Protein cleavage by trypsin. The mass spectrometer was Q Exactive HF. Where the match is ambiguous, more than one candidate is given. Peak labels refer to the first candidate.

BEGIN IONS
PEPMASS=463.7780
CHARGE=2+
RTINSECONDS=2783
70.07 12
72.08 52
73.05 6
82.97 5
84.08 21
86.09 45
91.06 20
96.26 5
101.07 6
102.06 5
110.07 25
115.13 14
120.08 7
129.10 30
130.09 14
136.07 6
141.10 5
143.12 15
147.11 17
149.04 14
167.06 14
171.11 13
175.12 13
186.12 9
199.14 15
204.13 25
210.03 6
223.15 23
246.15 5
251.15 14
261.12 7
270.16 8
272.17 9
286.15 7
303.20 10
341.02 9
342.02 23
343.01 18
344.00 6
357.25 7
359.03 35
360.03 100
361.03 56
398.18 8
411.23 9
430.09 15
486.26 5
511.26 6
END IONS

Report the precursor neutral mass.
From (m/z − 1.00728) × 2 we get 925.541 Da.

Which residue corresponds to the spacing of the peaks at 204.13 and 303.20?
Here the gap is 99.07, a match for valine (V) with its residue mass of 99.07.

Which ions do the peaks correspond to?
{"147.11": "y1+", "204.13": "y2+", "303.20": "y3+", "251.15": "b2+", "398.18": "b3+", "511.26": "b4+", "129.10": "y1-H2O+", "130.09": "y1-NH3+", "186.12": "y2-H2O+", "223.15": "a2+", "72.08": "V immonium", "84.08": "K-NH3 immonium", "110.07": "H immonium"}

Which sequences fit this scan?
HIM[Oxidation]IIVGK
Confidence in the match: 0.99

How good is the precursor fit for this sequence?
The mass error is -0.5 ppm, as the calculated m/z is 463.7782.